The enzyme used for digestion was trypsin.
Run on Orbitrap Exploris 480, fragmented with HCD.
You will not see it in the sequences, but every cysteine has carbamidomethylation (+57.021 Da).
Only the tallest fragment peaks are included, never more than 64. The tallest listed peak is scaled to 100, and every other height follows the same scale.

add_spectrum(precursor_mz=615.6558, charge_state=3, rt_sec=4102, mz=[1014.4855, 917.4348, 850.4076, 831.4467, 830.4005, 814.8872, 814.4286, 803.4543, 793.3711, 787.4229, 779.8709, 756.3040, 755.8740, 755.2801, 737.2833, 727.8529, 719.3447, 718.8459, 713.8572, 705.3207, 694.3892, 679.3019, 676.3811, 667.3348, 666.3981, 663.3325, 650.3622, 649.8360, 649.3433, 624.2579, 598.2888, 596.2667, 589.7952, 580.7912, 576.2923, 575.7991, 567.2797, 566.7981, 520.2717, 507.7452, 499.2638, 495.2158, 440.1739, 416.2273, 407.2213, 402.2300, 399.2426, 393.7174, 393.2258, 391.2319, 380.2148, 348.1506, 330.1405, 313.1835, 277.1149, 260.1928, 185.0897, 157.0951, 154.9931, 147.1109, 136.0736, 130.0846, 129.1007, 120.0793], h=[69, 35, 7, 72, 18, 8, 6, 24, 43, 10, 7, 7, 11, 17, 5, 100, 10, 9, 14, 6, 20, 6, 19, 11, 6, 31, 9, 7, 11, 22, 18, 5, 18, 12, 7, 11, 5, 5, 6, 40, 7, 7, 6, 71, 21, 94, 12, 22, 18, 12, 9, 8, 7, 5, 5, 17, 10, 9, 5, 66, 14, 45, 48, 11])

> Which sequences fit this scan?
KRNPPTHPSYFEMIK, probability 99%

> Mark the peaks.
y1 (147.1109), y2 (260.1928), y3 (391.2319), y4 (520.2717), y5 (667.3348), y6 (830.4005), y7 (917.4348), y8 (1014.4855), y8(2+) (507.7452), b3 (399.2426), b6 (694.3892), b7 (831.4467), b7(2+) (416.2273), b10(2+) (589.7952), b11(2+) (663.3325), b12(2+) (727.8529), b13(2+) (793.3711), y1-H2O (129.1007), y1-NH3 (130.0846), y14-NH3(2+) (850.4076), b6-H2O (676.3811), b7-NH3 (814.4286), b7-H2O(2+) (407.2213), b9-H2O(2+) (499.2638), b10-H2O(2+) (580.7912), b12-H2O(2+) (718.8459), b12-NH3(2+) (719.3447), a6 (666.3981), a7 (803.4543), int PS-CO (157.0951), int PS (185.0897), int FE (277.1149), int PSY-H2O (330.1405), int PSY (348.1506), int YFE (440.1739), int PSYF (495.2158), int PSYFE (624.2579), immonium F (120.0793), immonium Y (136.0736)

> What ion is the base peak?
m/z: 727.8529 | Ion: b12(2+) | Description: the first 12 residues (KRNPPTHPSYFE), charge 2+

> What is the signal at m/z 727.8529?
m/z 727.8529 is due to b12(2+), that is, the first 12 residues (KRNPPTHPSYFE), charge 2+.